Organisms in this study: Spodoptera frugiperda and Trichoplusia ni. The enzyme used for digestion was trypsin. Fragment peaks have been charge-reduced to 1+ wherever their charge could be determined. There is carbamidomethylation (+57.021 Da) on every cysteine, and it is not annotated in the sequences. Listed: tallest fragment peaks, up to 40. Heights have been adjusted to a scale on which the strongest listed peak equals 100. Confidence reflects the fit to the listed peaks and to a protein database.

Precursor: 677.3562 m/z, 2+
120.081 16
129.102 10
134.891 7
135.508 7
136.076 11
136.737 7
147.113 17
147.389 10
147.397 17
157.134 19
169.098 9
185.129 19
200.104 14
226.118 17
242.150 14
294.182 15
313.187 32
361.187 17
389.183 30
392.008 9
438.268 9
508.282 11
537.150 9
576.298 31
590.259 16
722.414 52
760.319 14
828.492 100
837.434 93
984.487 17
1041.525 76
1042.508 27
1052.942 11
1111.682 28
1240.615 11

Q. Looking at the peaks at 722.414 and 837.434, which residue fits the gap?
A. Taking the difference yields 115.020, in agreement with asparagine (N) with deamidation, residue mass 115.027.

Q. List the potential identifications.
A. LAQGFN(deam)TLDVFK
Assignment confidence: 0.98

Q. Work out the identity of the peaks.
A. 120.081: Imm-F | 129.102: y1-H2O+ | 147.113: y1+ | 157.134: a2+ | 185.129: b2+ | 200.104: internal AQ | 294.182: y2+ | 313.187: b3+ | 508.282: y4+ | 576.298: y10-H2O++ | 722.414: y6+ | 837.434: y7+ | 1041.525: y9+ | 1042.508: b10-H2O+ | 1240.615: y11+